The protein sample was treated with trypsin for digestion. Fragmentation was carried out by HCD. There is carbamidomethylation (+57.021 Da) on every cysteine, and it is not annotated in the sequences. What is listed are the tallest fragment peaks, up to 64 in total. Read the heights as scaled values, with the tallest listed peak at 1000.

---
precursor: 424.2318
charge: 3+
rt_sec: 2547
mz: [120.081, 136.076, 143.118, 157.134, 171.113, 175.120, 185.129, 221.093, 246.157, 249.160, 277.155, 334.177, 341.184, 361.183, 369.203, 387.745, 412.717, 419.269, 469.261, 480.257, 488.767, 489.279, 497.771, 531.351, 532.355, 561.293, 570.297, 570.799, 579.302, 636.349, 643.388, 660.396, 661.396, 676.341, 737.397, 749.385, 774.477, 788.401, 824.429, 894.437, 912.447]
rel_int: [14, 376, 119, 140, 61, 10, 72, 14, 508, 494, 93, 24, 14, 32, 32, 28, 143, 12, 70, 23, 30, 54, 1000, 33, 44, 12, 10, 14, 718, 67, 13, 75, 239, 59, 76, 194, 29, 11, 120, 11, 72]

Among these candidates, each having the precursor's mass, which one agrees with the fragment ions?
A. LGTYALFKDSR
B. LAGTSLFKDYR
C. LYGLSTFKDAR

C; LYGLSTFKDAR.

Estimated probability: 99%
Peak identities: {"imm(F)": 120.081, "imm(Y)": 136.076, "internal-GL-CO": 143.118, "internal-GL": 171.113, "y1": 175.120, "internal-YG": 221.093, "y2": 246.157, "a2": 249.160, "b2": 277.155, "b3": 334.177, "y3": 361.183, "y6++": 369.203, "y7++": 412.717, "y8++": 469.261, "y9-H2O++": 488.767, "y4": 489.279, "y9++": 497.771, "y10-H2O++": 570.297, "y10-H2O++ M+1": 570.799, "y10++": 579.302, "y5": 636.349, "y6": 737.397, "y7": 824.429}